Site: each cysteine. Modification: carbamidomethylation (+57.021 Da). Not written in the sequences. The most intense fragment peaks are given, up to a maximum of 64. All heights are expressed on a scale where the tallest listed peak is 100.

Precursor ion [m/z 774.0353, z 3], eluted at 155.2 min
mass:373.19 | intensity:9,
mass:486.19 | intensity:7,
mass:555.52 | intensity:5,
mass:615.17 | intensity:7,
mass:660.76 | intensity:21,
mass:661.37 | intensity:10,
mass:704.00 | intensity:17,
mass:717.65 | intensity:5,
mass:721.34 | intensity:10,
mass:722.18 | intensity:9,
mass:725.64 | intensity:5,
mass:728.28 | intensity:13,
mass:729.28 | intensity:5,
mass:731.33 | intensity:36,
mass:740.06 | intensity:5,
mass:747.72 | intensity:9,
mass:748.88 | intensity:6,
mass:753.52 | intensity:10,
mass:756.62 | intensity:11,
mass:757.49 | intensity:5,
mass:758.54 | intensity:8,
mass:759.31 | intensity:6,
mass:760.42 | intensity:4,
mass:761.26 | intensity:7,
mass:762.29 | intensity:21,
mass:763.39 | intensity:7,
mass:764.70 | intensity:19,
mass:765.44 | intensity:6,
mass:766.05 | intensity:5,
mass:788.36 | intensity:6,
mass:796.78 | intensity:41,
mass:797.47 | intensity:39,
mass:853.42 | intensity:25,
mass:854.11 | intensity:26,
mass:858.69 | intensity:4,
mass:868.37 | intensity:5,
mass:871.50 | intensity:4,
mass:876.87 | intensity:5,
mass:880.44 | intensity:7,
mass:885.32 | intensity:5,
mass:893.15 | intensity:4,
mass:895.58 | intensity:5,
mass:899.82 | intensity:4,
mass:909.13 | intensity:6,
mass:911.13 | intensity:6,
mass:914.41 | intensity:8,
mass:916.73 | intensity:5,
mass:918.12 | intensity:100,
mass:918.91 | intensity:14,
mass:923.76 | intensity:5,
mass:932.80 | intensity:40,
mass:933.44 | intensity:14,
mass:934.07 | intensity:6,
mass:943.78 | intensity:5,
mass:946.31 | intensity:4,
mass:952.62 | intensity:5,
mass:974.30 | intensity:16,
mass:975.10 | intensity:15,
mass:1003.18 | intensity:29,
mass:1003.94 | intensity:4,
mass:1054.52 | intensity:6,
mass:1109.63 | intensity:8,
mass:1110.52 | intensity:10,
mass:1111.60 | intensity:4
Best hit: (ac)-SWGIELWDQYDTIASHTQK (0.90)
Modified residues: acetylation on the N-terminus | Chemical formula: C105H150N26O34 | Mass error: +1.4 ppm | Explained intensity: 43% | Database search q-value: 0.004 | Protein match: Formin-binding protein 1-like protein (A0A8W8KZG0) | Protein positions: 2-20 | Taxon: Magallana gigas
Peaks accounted for:
mass:373.19 | intensity:9 | ion:b3,
mass:486.19 | intensity:7 | ion:b4,
mass:555.52 | intensity:5 | ion:unknown,
mass:615.17 | intensity:7 | ion:b5,
mass:660.76 | intensity:21 | ion:b10^2+,
mass:661.37 | intensity:10 | ion:unknown,
mass:704.00 | intensity:17 | ion:y12^2+,
mass:717.65 | intensity:5 | ion:unknown,
mass:721.34 | intensity:10 | ion:unknown,
mass:722.18 | intensity:9 | ion:unknown,
mass:725.64 | intensity:5 | ion:unknown,
mass:728.28 | intensity:13 | ion:b6,
mass:729.28 | intensity:5 | ion:b6 13C,
mass:731.33 | intensity:36 | ion:y18^3+,
mass:740.06 | intensity:5 | ion:unknown,
mass:747.72 | intensity:9 | ion:unknown,
mass:748.88 | intensity:6 | ion:unknown,
mass:753.52 | intensity:10 | ion:unknown,
mass:756.62 | intensity:11 | ion:unknown,
mass:757.49 | intensity:5 | ion:unknown,
mass:758.54 | intensity:8 | ion:unknown,
mass:759.31 | intensity:6 | ion:unknown,
mass:760.42 | intensity:4 | ion:unknown,
mass:761.26 | intensity:7 | ion:unknown,
mass:762.29 | intensity:21 | ion:unknown,
mass:763.39 | intensity:7 | ion:unknown,
mass:764.70 | intensity:19 | ion:unknown,
mass:765.44 | intensity:6 | ion:unknown,
mass:766.05 | intensity:5 | ion:unknown,
mass:788.36 | intensity:6 | ion:unknown,
mass:796.78 | intensity:41 | ion:y13^2+,
mass:797.47 | intensity:39 | ion:unknown,
mass:853.42 | intensity:25 | ion:y14^2+,
mass:854.11 | intensity:26 | ion:unknown,
mass:858.69 | intensity:4 | ion:unknown,
mass:868.37 | intensity:5 | ion:unknown,
mass:871.50 | intensity:4 | ion:unknown,
mass:876.87 | intensity:5 | ion:unknown,
mass:880.44 | intensity:7 | ion:unknown,
mass:885.32 | intensity:5 | ion:unknown,
mass:893.15 | intensity:4 | ion:unknown,
mass:895.58 | intensity:5 | ion:unknown,
mass:899.82 | intensity:4 | ion:unknown,
mass:909.13 | intensity:6 | ion:unknown,
mass:911.13 | intensity:6 | ion:unknown,
mass:914.41 | intensity:8 | ion:b7,
mass:916.73 | intensity:5 | ion:unknown,
mass:918.12 | intensity:100 | ion:y15^2+,
mass:918.91 | intensity:14 | ion:unknown,
mass:923.76 | intensity:5 | ion:unknown,
mass:932.80 | intensity:40 | ion:unknown,
mass:933.44 | intensity:14 | ion:unknown,
mass:934.07 | intensity:6 | ion:unknown,
mass:943.78 | intensity:5 | ion:unknown,
mass:946.31 | intensity:4 | ion:unknown,
mass:952.62 | intensity:5 | ion:unknown,
mass:974.30 | intensity:16 | ion:y16^2+,
mass:975.10 | intensity:15 | ion:unknown,
mass:1003.18 | intensity:29 | ion:y17^2+,
mass:1003.94 | intensity:4 | ion:unknown,
mass:1054.52 | intensity:6 | ion:unknown,
mass:1109.63 | intensity:8 | ion:unknown,
mass:1110.52 | intensity:10 | ion:unknown,
mass:1111.60 | intensity:4 | ion:unknown

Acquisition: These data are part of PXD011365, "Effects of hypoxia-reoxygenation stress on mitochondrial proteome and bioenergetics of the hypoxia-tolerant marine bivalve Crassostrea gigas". Origin (species): Magallana gigas. Sample details: material: gill mitochondria; extract: phosphoprotein-enriched mitochondrial proteins. Enzymatic digestion was performed using trypsin. Fragmentation was carried out by CID. Fragment tolerance: 0.5 m/z.